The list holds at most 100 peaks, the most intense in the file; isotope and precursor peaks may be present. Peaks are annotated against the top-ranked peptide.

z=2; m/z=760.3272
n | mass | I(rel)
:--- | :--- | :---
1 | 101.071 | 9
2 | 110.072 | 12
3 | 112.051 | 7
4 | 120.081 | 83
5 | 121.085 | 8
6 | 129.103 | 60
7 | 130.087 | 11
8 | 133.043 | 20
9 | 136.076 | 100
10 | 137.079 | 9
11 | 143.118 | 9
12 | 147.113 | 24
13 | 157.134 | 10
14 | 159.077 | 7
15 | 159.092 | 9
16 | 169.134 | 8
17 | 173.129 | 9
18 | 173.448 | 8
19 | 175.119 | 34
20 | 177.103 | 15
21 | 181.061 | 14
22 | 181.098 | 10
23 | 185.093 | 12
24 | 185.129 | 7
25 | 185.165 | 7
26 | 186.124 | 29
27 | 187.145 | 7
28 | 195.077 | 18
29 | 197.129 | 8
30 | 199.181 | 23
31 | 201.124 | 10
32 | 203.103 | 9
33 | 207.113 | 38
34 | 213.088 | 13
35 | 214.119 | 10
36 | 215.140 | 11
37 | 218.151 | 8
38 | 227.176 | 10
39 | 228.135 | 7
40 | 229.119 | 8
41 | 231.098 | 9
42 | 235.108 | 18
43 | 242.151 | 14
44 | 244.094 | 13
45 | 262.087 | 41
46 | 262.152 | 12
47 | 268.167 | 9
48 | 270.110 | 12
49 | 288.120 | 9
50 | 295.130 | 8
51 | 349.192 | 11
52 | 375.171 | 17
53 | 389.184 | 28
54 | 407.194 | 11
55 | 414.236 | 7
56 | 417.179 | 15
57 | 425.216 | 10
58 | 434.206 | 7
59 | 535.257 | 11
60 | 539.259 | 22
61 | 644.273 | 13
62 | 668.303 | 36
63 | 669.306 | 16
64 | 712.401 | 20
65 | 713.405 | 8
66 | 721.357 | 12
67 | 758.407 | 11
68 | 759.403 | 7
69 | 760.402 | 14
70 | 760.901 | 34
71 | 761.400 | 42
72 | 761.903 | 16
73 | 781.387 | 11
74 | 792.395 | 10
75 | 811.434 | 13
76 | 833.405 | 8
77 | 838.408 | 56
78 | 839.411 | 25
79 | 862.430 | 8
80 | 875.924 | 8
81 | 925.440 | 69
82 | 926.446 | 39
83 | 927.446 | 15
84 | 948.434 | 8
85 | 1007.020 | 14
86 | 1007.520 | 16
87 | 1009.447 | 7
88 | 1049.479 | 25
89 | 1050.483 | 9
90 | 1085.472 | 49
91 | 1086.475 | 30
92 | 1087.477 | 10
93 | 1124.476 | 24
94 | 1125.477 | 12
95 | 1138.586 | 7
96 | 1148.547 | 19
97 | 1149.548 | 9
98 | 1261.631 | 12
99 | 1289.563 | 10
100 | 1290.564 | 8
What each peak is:
136.08  Y immonium
120.08  F immonium
925.44  y8
838.41  y7
1085.47  y9
926.45  y8 13C
668.30  y5
175.12  y1
1086.48  y9 13C
839.41  y7 13C
539.26  y4
133.04  C(cam) immonium
669.31  y5 13C
927.45  y8 13C2
417.18  b4-H2O
213.09  b2-H2O
262.15  y2
270.11  b3-H2O
781.39  y6
1289.56  y11
425.22  y3
1087.48  y9 13C2
288.12  b3
203.10  a2
137.08  Y immonium 13C
231.10  b2
1290.56  y11 13C
121.09  F immonium 13C
Likeliest peptide: ETGFC(cam)SGIENYSR (high)
PTMs: carbamidomethylation on C5
Elemental formula: C63H94N18O24S
Calculated mass: 1518.6409 Da
Precursor mass error: -0.7 ppm
Cleavages seen: 11 of 12
Neutral mass: 1518.640 Da

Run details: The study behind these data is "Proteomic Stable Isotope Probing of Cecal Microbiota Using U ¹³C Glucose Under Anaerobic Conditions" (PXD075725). Sample details: organism: mouse cecal microbiota; treatment: 100% U-13C glucose labelling; medium: deoxygenated M9 medium with 0.3 g/L sodium thioglycolate; setting: anaerobic incubation. The protein sample was treated with trypsin for digestion. Fragmentation by HCD; spectra measured on Orbitrap Fusion Lumos.